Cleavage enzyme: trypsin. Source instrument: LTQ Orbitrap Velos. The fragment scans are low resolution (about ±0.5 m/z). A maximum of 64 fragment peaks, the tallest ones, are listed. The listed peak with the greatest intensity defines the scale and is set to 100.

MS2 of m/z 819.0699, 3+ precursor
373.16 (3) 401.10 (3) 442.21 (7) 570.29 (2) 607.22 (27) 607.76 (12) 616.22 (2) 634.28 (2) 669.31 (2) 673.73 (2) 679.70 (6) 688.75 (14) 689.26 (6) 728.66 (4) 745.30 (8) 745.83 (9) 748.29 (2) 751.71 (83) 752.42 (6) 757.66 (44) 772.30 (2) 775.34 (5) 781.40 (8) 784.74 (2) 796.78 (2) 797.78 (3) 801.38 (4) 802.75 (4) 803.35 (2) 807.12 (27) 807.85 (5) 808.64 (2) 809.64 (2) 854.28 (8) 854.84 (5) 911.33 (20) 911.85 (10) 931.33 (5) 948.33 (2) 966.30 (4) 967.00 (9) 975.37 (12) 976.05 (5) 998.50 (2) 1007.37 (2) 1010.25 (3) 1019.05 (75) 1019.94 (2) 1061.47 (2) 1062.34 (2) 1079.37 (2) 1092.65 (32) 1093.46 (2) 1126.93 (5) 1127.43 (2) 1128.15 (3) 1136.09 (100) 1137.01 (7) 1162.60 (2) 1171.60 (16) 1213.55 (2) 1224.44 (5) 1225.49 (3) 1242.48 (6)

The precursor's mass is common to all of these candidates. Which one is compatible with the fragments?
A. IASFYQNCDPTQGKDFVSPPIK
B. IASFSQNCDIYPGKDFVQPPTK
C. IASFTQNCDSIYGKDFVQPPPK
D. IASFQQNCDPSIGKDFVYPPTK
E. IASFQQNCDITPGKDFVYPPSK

The answer is B.

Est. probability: 0.99
Peak identities: 1136.09 = y20++, 1019.05 = y18++, 757.66 = y20+++, 1092.65 = y19++, 607.22 = y11++, 911.33 = y16++, 1171.60 = y21++, 688.75 = y12++, 975.37 = y17++, 745.83 = y13++, 781.40 = y21+++, 442.21 = y4+, 1242.48 = b11+, 966.30 = b9+, 948.33 = b9-H2O+, 1079.37 = b10+, 616.22 = b6-H2O+, 634.28 = b6+